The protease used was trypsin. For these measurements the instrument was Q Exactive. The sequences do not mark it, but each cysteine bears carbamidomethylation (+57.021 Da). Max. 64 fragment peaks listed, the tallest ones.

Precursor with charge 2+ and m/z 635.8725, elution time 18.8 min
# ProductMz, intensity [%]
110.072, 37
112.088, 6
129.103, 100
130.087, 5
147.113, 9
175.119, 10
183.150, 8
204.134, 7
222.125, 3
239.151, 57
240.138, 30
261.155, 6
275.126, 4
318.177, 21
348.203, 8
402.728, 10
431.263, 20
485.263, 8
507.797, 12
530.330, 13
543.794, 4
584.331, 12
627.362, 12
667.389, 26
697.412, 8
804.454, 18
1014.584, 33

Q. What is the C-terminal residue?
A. Lysine, symbol K.

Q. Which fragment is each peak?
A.
y1	147.113
y2	204.134
y3	261.155
y4	318.177
y5	431.263
y6	530.330
y7	667.389
y8	804.454
y8^2	402.728
y10	1014.584
y10^2	507.797
y1-H2O	129.103
y1-NH3	130.087
b2-H2O	239.151
b2-NH3	240.138
precursor-NH3^2	627.362
int(HH)	275.126
int(PIH)	348.203
int(PIHH)	485.263
int(PIHHV)	584.331
int(PIHHVL)	697.412
imm(H)	110.072

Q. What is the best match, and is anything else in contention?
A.
  QKPIHHVLGGGK, high, 99%

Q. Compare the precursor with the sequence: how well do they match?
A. We calculate m/z 635.8726, so the error is -0.1 ppm.

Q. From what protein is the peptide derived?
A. Reticulon-like protein B8 (RTNLB8, Q9SS37), residues 49 to 60.